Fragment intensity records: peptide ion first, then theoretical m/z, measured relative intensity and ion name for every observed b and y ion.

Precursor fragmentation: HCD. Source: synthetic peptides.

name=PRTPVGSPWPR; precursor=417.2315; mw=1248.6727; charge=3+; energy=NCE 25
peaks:
175.1190|5 [y1], 226.6344|6 [b4(2+)], 254.1611|5 [b2], 272.1717|31 [y2], 276.1686|12 [b5(2+)],
278.1555|93 [y4(2+)], 304.6794|8 [b6(2+)], 321.6715|9 [y5(2+)], 348.1954|11 [b7(2+)], 355.2088|8 [b3],
396.7218|4 [b8(2+)], 458.2510|26 [y3], 551.3300|23 [b5], 555.3038|100 [y4], 576.8173|1 [y10(2+)],
608.3515|39 [b6], 642.3358|7 [y5], 695.3835|33 [b7], 699.3573|50 [y6]
$$$$

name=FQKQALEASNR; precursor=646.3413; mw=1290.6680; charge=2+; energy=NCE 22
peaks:
276.1343|48 [b2], 289.1619|3 [y2], 376.1939|7 [y3], 404.2292|12 [b3], 447.2310|21 [y4],
508.7778|100 [y9(2+)], 532.2878|22 [b4], 572.8071|8 [y10(2+)], 576.2736|25 [y5], 603.3250|14 [b5],
689.3577|24 [y6], 716.4090|15 [b6], 760.3948|41 [y7], 845.4516|14 [b7], 888.4534|64 [y8],
916.4887|4 [b8], 1016.5483|47 [y9]
$$$$

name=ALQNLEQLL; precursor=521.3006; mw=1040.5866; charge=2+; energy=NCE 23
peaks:
132.1019|72 [y1], 185.1284|9 [b2], 245.1860|51 [y2], 313.1870|10 [b3], 373.2445|19 [y3],
427.2299|12 [b4], 502.2871|21 [y4], 540.3140|36 [b5], 615.3712|3 [y5], 669.3566|35 [b6],
729.4141|3 [y6], 797.4152|100 [b7], 857.4727|4 [y7], 910.4993|55 [b8]
$$$$

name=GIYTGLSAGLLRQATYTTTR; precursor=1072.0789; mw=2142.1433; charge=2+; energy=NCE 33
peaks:
171.1128|7 [b2], 175.1190|100 [y1], 276.1666|22 [y2], 377.2143|21 [y3], 435.2238|24 [b4],
478.2620|24 [y4], 492.2453|24 [b5], 605.3293|19 [b6], 641.3253|17 [y5], 690.8834|5 [y12(2+)],
726.4019|9 [y13(2+)], 742.3730|19 [y6], 769.9179|16 [y14(2+)], 813.4101|33 [y7], 854.9706|9 [y16(2+)],
905.4945|5 [y17(2+)], 941.4687|45 [y8], 987.0262|5 [y18(2+)], 1046.5880|9 [b11], 1202.6892|19 [b12],
1330.7478|7 [b13], 1401.7849|9 [b14], 1665.8959|5 [b16]
$$$$

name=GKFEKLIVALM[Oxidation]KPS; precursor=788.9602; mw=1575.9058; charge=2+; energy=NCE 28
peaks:
186.1237|26 [b2], 203.1026|100 [y2], 331.1976|37 [y3], 333.1921|18 [b3], 462.2347|26 [b4],
478.2330|24 [y4], 493.8053|5 [b9(2+)], 550.3474|8 [b10(2+)], 590.3297|24 [b5], 591.3171|18 [y5],
623.8651|11 [b11(2+)], 662.3542|34 [y6], 687.9125|45 [b12(2+)], 696.4020|24 [y12(2+)], 703.4138|37 [b6],
736.4389|26 [b13(2+)], 760.4495|8 [y13(2+)], 761.4226|37 [y7], 816.4978|50 [b7], 874.5067|24 [y8],
915.5662|58 [b8], 986.6033|39 [b9], 987.5907|32 [y9], 1099.6874|47 [b10], 1115.6857|11 [y10],
1244.7283|5 [y11], 1246.7228|37 [b11], 1374.8177|21 [b12]
$$$$